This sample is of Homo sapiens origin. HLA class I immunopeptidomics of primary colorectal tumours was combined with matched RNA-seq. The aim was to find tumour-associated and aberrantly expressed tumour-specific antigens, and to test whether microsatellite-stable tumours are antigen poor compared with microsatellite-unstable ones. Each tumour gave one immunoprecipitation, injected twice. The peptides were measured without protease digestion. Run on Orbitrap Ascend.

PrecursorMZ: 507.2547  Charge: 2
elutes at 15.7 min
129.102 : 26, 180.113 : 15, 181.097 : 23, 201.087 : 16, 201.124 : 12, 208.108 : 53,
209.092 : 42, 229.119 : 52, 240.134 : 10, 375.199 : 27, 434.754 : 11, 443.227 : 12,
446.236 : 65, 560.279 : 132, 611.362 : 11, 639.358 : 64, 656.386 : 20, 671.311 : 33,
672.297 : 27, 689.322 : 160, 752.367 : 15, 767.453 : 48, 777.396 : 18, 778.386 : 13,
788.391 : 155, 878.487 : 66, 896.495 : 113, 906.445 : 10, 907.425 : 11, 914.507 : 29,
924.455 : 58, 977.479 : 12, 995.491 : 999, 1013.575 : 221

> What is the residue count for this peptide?
9 residues.

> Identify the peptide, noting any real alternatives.
QPVENAREA (prob. 0.99)

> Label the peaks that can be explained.
201.087 = y2-18, 208.108 = b2-18, 209.092 = b2-17, 375.199 = y3, 443.227 = y8(2+), 446.236 = y4, 560.279 = y5, 671.311 = y6-18, 672.297 = y6-17, 689.322 = y6, 777.396 = b7-18, 778.386 = b7-17, 788.391 = y7, 906.445 = b8-18, 907.425 = b8-17, 924.455 = b8

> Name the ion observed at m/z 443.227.
The ion y8(2+) accounts for m/z 443.227: the last 8 residues (PVENAREA), charge 2+.

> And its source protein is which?
Filamin-C (FLNC, Q14315), residues 213 to 221.